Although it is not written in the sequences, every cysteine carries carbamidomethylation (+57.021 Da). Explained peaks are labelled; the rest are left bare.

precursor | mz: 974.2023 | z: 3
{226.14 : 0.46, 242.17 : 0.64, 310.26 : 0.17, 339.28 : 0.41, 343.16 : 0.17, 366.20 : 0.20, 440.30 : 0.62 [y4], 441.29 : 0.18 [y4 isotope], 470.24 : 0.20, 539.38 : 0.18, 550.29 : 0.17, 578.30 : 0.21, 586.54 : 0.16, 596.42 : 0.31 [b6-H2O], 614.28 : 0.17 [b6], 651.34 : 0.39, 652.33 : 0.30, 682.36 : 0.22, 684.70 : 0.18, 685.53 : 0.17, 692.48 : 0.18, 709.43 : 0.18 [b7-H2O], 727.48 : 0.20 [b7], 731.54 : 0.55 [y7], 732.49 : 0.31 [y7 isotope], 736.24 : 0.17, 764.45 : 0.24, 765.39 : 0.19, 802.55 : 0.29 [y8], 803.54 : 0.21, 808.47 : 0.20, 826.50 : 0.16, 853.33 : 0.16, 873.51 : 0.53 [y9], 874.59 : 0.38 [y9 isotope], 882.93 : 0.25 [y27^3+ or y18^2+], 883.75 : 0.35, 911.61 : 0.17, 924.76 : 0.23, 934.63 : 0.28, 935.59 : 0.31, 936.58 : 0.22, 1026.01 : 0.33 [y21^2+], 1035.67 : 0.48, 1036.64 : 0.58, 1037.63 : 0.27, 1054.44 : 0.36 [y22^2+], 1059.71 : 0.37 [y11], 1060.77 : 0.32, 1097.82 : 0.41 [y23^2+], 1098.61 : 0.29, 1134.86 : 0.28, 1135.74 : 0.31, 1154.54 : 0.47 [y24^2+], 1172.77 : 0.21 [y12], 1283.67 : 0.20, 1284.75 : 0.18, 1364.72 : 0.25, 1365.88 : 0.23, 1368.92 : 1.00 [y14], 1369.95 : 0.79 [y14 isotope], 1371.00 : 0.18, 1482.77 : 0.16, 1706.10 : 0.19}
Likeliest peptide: SSTPQILSGPTSPSVLPVLSVAAPGHPPAR
Confidence in the match: 90%
Chemical formula: C130H214N36O40; Monoisotopic mass: 2919.5818 Da; Precursor mass error: +1.1 ppm; Explained intensity: 41%; Cleavages seen: 11 of 29; Protein match: Uncharacterized protein (TGME49_294970, A0A125YSB8); Residues: 178-207; Protein's organism: Toxoplasma gondii; Residues the ladder does not order: S1-I6, P10-L16, P17-V18, S20-V21, P24-H26, P27-R30

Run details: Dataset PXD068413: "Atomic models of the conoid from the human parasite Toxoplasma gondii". Sample: Toxoplasma gondii. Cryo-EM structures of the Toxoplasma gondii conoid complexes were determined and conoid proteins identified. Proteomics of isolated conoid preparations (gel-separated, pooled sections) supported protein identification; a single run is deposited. Proteolysis was carried out with trypsin. The mass spectrometer used for acquisition was Orbitrap Eclipse. Low-resolution MS/MS; allow 0.5 m/z on fragment masses.